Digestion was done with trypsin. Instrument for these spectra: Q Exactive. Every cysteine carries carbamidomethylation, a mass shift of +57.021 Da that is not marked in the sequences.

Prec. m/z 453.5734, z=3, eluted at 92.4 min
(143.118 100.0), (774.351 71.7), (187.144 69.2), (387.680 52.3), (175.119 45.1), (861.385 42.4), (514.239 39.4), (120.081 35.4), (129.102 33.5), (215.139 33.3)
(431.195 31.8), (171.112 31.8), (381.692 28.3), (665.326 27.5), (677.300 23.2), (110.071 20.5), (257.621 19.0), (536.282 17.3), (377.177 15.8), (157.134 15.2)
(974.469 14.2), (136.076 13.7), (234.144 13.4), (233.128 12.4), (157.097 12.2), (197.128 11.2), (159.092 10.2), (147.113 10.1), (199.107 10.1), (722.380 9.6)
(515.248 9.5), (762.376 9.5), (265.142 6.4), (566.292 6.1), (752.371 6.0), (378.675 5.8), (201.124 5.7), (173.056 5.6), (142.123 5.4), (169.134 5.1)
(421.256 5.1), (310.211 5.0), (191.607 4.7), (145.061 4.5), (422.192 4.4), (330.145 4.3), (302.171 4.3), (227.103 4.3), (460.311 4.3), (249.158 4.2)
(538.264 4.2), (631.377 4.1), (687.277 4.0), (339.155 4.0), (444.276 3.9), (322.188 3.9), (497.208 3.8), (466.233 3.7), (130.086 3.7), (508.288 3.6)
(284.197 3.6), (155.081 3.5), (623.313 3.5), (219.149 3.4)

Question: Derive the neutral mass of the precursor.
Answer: That works out to 1357.698 Da: (m/z − 1.00728) × 3.

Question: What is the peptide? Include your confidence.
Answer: GLLTLSPYHSDR
Probability: 99%
Also possible: none in contention

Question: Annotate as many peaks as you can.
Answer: 110.071 = immonium H, 136.076 = immonium Y, 143.118 = a2, 171.112 = b2, 175.119 = y1, 187.144 = int. LT-28, 197.128 = int. LT-18, 201.124 = int. LS, 215.139 = int. LT, 257.621 = y4(2+), 284.197 = b3, 302.171 = int. TLS, 330.145 = y5-18(2+), 339.155 = y5(2+), 377.177 = y3, 378.675 = y6-18(2+), 387.680 = y6(2+), 422.192 = y7-18(2+), 431.195 = y7(2+), 497.208 = y4-17, 514.239 = y4, 538.264 = y9(2+), 677.300 = y5, 774.351 = y6, 861.385 = y7, 974.469 = y8

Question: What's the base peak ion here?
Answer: The ion a2 gives the peak at m/z 143.118; it corresponds to the first 2 residues (GL), charge 1+, minus CO.

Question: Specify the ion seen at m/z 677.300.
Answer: At m/z 677.300: y5, corresponding to the last 5 residues (YHSDR), charge 1+.

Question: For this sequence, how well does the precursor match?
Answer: m/z calculated: 453.5736. Resulting error: -0.5 ppm.